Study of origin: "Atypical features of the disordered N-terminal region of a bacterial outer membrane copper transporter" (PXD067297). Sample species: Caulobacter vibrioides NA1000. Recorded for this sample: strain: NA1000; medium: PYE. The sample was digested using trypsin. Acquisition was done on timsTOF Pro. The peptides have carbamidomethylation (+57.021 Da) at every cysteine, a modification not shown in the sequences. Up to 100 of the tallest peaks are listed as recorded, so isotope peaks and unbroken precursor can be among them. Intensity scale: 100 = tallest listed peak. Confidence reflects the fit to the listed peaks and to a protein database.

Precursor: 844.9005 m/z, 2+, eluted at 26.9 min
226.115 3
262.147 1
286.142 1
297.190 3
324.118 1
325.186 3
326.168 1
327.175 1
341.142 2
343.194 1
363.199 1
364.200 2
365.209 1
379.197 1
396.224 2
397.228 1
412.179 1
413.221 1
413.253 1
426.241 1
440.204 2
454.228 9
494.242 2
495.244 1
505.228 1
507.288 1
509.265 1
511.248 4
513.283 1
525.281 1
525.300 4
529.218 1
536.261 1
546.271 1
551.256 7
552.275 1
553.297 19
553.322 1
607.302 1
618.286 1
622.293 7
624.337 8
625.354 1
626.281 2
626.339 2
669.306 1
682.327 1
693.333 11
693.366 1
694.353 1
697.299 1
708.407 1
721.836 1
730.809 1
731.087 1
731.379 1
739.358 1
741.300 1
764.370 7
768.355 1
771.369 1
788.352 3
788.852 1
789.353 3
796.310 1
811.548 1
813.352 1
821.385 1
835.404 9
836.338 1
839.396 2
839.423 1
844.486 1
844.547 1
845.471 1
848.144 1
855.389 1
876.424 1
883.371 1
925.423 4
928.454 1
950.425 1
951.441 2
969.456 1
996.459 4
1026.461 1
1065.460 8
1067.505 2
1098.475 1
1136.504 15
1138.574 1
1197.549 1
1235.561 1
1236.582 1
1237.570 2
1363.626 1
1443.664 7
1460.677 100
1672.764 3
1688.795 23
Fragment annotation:
m/z 1460.677: y15
m/z 1688.795: parent
m/z 553.297: b5
m/z 1136.504: y12
m/z 693.333: y7
m/z 454.228: b4
m/z 835.404: y9
m/z 1065.460: y11
m/z 624.337: b6
m/z 1443.664: y15-NH3
m/z 551.256: y5
m/z 764.370: y8
m/z 622.293: y6
m/z 511.248: internal PQVAD
m/z 925.423: b9
m/z 525.300: a5
m/z 996.459: b10
m/z 788.352: y16^2
m/z 325.186: internal PQV
m/z 341.142: internal DPQ
m/z 1067.505: b11
m/z 396.224: internal PQVA
m/z 494.242: y4
m/z 363.199: y3
m/z 721.836: y15-H2O^2
m/z 739.358: b7
m/z 950.425: y10
m/z 262.147: y2
m/z 1235.561: y13
m/z 326.168: b3
m/z 1363.626: y14
m/z 788.852: y16^2 M+1
m/z 607.302: b6-NH3
m/z 618.286: y13^2
m/z 682.327: y14^2
m/z 495.244: y4 M+1
m/z 536.261: b5-NH3
Sequence: LDPQVADDAAAAGMTSR
ID confidence: 99%
Modifications: none
Formula: C68H113N21O27S
Error: +1.7 ppm
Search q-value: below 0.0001
From protein: Uncharacterized protein (CCNA_01581, A0A0H3C8B7)
Organism: Caulobacter vibrioides
Observed mass: 1687.786 Da
Specificity: one end was not made by the enzyme
Stretches of unproven order: S16-R17